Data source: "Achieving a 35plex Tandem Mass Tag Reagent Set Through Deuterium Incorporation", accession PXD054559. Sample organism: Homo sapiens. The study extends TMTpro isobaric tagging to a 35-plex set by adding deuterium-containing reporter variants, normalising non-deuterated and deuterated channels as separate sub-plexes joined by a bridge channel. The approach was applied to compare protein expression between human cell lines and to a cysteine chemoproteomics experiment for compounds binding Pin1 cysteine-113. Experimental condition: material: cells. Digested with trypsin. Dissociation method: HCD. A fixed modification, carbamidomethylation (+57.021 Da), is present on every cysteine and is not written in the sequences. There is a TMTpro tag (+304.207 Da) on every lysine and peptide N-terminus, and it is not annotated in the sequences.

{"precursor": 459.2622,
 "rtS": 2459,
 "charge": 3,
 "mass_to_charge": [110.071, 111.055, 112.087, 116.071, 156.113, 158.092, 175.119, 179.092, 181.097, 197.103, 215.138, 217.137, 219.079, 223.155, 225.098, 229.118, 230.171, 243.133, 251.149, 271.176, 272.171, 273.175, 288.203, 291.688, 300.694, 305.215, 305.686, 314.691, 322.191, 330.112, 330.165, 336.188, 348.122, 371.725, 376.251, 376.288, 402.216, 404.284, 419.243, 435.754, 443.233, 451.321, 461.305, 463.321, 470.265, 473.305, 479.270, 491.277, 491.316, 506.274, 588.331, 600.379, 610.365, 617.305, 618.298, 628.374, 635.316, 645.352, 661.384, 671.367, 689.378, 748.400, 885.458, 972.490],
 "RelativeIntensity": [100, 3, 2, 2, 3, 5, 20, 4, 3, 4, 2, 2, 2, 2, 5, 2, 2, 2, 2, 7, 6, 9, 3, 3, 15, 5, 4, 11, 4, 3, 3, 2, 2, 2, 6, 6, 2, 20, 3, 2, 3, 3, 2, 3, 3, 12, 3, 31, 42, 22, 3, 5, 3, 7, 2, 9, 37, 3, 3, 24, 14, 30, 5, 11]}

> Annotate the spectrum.
175.119 [y1 +R] | 288.203 [y2 +L] | 419.243 [y3 +M] | 506.274 [y4 +S] | 635.316 [y5 +E] | 748.400 [y6 +L] | 885.458 [y7 +H] | 443.233 [y7++] | 972.490 [y8 +S] | 404.284 [b1 +V] | 491.316 [b2 +S] | 628.374 [b3 +H] | 314.691 [b3++] | 435.754 [b5++ +LE] | 479.270 [b6++ +S] | 158.092 [y1-NH3] | 271.176 [y2-NH3] | 402.216 [y3-NH3] | 617.305 [y5-H2O] | 473.305 [b2-H2O] | 610.365 [b3-H2O] | 305.686 [b3-H2O++] | 470.265 [b6-H2O++] | 376.288 [a1] | 463.321 [a2] | 600.379 [a3] | 197.103 [int SH-CO] | 215.138 [int LE-CO] | 219.079 [int SM] | 223.155 [int HL-CO] | 225.098 [int SH] | 243.133 [int LE] | 251.149 [int HL] | 330.112 [int ESM-H2O] | 330.165 [int LES] | 348.122 [int ESM] | 110.071 [imm(H)] | 112.087 [imm(R-NH3)] | 305.215 [tag ion]

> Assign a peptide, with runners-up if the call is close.
VSHLESMLR (confidence 99%)

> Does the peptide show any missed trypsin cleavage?
Missed sites: 0.